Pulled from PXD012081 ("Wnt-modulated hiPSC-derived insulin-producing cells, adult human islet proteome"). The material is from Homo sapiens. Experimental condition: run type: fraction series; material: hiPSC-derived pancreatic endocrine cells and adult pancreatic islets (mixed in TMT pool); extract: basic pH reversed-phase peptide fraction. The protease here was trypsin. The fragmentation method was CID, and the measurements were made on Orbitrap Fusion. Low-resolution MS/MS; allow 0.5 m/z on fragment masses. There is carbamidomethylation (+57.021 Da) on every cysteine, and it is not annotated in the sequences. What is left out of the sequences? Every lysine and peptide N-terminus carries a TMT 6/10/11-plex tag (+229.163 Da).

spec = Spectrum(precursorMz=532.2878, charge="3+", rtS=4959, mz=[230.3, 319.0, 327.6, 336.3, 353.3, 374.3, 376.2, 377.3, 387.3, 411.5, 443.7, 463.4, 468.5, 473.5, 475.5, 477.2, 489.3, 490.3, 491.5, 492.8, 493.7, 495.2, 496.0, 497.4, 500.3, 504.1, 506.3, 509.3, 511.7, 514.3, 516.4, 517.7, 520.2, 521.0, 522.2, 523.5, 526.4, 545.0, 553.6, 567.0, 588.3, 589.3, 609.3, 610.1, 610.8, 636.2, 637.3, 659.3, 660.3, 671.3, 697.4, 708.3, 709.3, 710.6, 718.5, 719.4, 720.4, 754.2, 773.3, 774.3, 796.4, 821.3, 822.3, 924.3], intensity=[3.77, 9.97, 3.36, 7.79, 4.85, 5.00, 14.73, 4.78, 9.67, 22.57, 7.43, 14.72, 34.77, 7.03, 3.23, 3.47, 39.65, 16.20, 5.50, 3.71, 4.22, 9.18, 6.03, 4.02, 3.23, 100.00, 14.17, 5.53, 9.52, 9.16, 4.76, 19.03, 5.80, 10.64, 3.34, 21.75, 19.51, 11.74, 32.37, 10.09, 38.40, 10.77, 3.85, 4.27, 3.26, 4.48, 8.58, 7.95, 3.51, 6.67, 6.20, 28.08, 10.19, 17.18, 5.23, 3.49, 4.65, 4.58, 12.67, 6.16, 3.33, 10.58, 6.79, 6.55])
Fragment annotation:
  387.3 y7^2+
  443.7 y8^2+
  468.5 b6^2+
  489.3 y4
  490.3 y4 isotope
  504.1 b7^2+
  553.6 b8^2+
  588.3 y5
  589.3 y5 isotope
  659.3 y6
  660.3 y6 isotope
  708.3 b4
  709.3 b4 isotope
  710.6 b11^2+
  773.3 y7
  774.3 y7 isotope
  821.3 b5
  822.3 b5 isotope
Likeliest peptide: EYSVLNAVDQAR isolated at M+1
Assignment confidence: 90%
Lower-ranked matches: M(ox)NSDQDVALK (5%)
Theoretical neutral mass: 1592.8361 Da
Backbone bonds with an ion: 6 of 11
Precursor neutral mass: 1593.842 Da (M+1 peak)
Order not shown by the fragments: E1-V4, D9-A11